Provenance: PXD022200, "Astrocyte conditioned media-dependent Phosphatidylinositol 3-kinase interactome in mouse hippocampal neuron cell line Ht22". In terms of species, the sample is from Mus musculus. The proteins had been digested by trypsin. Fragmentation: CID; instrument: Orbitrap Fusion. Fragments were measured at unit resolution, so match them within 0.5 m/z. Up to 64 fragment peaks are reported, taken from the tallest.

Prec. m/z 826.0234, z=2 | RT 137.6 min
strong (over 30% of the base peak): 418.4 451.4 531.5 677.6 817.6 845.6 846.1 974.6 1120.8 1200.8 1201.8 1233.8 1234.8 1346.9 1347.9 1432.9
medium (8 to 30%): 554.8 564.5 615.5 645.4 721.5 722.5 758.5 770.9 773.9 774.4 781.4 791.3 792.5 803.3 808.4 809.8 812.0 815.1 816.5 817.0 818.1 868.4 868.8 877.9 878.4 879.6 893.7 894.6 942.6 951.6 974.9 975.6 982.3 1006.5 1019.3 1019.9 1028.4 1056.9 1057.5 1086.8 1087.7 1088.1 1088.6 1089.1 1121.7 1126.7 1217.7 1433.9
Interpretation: [+304.2054]-LINLTDILK[+304.2054]
Conf.: firm, 99%
Mods: an iTRAQ 8-plex tag on the N-terminus and an iTRAQ 8-plex tag on K9; Molecular formula: C62[13C]14H135N17[15N]2O20; Calculated monoisotopic mass: 1650.0541 Da; Precursor error: -13.2 ppm; Share of listed intensity explained: 41%; Bonds covered: 8 of 8; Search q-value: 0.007; Measured neutral mass: 1650.032 Da
Peak identities: y1 = 451.4; y2 = 564.5; y3 = 677.6; y4 = 792.5; y5 = 893.7; y7 = 1120.8; y8 = 1233.8; b1 = 418.4; b2 = 531.5; b3 = 645.4; b4 = 758.5; b6 = 974.6; b7 = 1087.7; b8 = 1200.8; p-H2O++ = 817.0; y7 13C = 1121.7; b8 13C = 1201.8; y8 13C = 1234.8